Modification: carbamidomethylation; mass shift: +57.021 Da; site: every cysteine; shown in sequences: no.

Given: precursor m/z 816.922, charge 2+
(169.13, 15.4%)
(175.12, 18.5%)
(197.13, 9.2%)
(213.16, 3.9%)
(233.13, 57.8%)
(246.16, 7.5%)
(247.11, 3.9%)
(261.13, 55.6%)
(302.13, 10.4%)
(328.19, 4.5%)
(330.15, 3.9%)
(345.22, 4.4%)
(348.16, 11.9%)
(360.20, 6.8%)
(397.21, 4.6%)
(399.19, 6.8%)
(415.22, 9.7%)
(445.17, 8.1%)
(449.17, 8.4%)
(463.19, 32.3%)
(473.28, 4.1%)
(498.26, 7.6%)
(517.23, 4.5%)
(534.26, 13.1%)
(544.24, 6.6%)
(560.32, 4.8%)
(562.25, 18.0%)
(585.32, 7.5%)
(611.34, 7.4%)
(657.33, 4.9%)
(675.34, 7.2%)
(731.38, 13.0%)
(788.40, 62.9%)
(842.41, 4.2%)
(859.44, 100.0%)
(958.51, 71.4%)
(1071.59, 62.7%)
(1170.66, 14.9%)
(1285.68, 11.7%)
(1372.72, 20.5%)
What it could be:
  M(+15.99)LSDVLVAGGNSQVAR | 0.99
Elemental formula: C67H117N21O24S
Calculated monoisotopic mass: 1631.8301 Da
Explained intensity: 93%
Backbone bonds with an ion: 13 of 15
Neutral mass: 1631.829 Da
Fragment ions:
175.12 → y1
246.16 → y2
345.22 → y3
473.28 → y4
560.32 → y5
731.38 → y7
788.40 → y8
859.44 → y9
958.51 → y10
1071.59 → y11
1170.66 → y12
1285.68 → y13
1372.72 → y14
261.13 → b2
348.16 → b3
463.19 → b4
562.25 → b5
675.34 → b6
842.41 → y9-NH3
197.13 → b2-CH4SO
330.15 → b3-H2O
399.19 → b4-CH4SO
445.17 → b4-H2O
498.26 → b5-CH4SO
544.24 → b5-H2O
611.34 → b6-CH4SO
657.33 → b6-H2O
233.13 → a2
534.26 → a5
213.16 → internal VL
302.13 → internal SDV
328.19 → internal DVL
415.22 → internal LSDV

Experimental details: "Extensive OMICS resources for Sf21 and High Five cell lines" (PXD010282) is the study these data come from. Organisms in this study: Spodoptera frugiperda and Trichoplusia ni. Conditions of this sample: strain: Sf21; material: cells; extract: tryptic peptides, high pH reversed-phase prefractionated; method: MaxQuant Andromeda peak list, HCD FTMS. The sample was digested using trypsin. Processing: isotope clusters collapsed and converted to charge 1; other peaks left as measured.